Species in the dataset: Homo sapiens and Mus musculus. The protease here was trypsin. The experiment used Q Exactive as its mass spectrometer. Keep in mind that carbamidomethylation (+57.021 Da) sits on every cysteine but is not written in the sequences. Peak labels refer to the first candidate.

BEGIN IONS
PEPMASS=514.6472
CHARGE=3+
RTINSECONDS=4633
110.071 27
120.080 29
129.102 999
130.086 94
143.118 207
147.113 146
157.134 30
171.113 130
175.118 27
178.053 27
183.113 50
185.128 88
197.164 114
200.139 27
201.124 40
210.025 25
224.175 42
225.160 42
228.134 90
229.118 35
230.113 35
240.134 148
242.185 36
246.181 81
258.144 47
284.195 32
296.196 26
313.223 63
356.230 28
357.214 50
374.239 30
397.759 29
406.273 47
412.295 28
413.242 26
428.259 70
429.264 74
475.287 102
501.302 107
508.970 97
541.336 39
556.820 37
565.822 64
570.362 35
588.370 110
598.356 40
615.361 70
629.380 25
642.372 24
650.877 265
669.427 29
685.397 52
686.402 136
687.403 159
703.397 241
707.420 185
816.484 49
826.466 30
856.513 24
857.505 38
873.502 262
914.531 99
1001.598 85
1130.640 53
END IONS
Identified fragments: y1 +K at 147.113, y2 +V at 246.181, y3 +Q at 374.239, y4 +T at 475.287, y5 +L at 588.370, y6 +D at 703.397, y7 +I at 816.484, y8 +G at 873.502, y9 +K at 1001.598, y9(2+) at 501.302, y10 +E at 1130.640, y10(2+) at 565.822, y11(2+) +V at 615.361, y12(2+) +A at 650.877, y13(2+) +L at 707.420, b2 +KL at 242.185, b3 +A at 313.223, b4 +V at 412.295, b5 +E at 541.336, b6 +K at 669.427, y1-H2O at 129.102, y1-NH3 at 130.086, y3-H2O at 356.230, y3-NH3 at 357.214, y5-H2O at 570.362, y10-H2O(2+) at 556.820, b2-H2O at 224.175, b2-NH3 at 225.160, b3-NH3 at 296.196, precursor-NH3(3+) at 508.970, internal-AV-CO at 143.118, internal-LA-CO at 157.134, internal-AV at 171.113, internal-LA at 185.128, internal-QV-CO at 200.139, internal-VE-CO at 201.124, internal-QV at 228.134, internal-VE at 229.118, internal-TQ at 230.113, internal-EK-H2O at 240.134, internal-EK at 258.144, internal-LAV at 284.195
Match: KLAVEKGIDLTQVK (99%)
PTMs: none | Chemical formula: C69H124N18O21 | Theoretical neutral mass: 1540.9188 Da | Mass error: +0.6 ppm | Intensity explained: 79% | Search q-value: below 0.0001 | Protein: Dihydrolipoyllysine-residue acetyltransferase component of pyruvate dehydrogenase complex, mitochondrial (DLAT, P10515) | Residues: 363-376 | Observed mass: 1540.920 Da | Residues whose order the peaks leave open: none